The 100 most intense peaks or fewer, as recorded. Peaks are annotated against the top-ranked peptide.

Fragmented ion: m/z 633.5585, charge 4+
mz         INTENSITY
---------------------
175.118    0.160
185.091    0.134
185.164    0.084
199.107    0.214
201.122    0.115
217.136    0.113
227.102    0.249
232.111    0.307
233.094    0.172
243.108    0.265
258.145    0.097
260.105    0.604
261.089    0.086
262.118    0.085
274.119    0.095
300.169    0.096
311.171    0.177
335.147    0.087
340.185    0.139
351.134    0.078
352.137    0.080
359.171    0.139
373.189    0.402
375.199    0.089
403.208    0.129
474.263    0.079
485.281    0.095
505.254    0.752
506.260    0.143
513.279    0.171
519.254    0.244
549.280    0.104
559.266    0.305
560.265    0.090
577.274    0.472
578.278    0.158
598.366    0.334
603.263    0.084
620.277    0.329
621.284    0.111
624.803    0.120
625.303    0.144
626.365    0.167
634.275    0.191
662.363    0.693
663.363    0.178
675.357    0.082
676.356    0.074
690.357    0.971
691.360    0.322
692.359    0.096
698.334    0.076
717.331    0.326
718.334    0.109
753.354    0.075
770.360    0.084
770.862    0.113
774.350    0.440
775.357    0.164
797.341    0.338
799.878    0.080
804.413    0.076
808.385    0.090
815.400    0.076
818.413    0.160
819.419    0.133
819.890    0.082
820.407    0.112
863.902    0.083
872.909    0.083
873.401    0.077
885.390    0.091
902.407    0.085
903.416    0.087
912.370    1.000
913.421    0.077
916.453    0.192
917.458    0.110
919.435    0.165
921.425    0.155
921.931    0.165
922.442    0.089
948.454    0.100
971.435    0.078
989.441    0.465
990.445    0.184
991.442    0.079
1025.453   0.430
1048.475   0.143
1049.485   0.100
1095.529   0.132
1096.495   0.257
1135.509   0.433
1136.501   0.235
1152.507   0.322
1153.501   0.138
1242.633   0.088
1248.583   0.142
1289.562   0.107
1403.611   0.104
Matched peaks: y1 175.118, y2 335.147, int. LPE 340.185, y6 2+ 359.171, b3 403.208, y4 505.254, y4 iso1 506.260, b5-CH4SO 513.279, a5 549.280, b5-H2O 559.266, b5-H2O iso1 560.265, b5 577.274, b5 iso1 578.278, y5-NH3 603.263, y5 620.277, y5 iso1 621.284, a6 662.363, a6 iso1 663.363, b6 690.357, b6 iso1 691.360, b6 iso2 692.359, y6 717.331, y6 iso1 718.334, y7 774.350, y7 iso1 775.357, y14-NH3 2+ 799.878, y14 2+ 808.385, b14 2+ 815.400, y15-H2O 2+ 863.902, y15 2+ 872.909, y8-NH3 885.390, y8 902.407, y8 iso1 903.416, b8 916.453, b8 iso1 917.458, y16 2+ 921.425, y16 2+ iso1 921.931, y9-H2O 971.435, y9 989.441, y9 iso1 990.445, y9 iso2 991.442, y10 1152.507, y10 iso1 1153.501, b11 1242.633, y11 1289.562, y12 1403.611
Proposed peptide: RVM[+15.9949]SSLPELVNHYSQGPDGLC[+57.0215]R, probability 0.99
Theoretical neutral mass: 2530.2057 Da
Intensity explained: 50%
Cleavages seen: 16 of 21
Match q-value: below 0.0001
Protein match: Tyrosine-protein kinase (MEDL_6393, A0A8S3Q462)
Residues: 206-227
Measured neutral mass: 2530.205 Da
Residues the ladder does not order: R1-M3, L9-V10, G19-L20

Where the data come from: Origin (species): Mytilus edulis. Sample details: material: digestive gland mitochondria; extract: phosphoprotein enrichment; treatment: normoxic control. Proteins were proteolysed with trypsin. Tandem mass spectra were obtained on Q Exactive.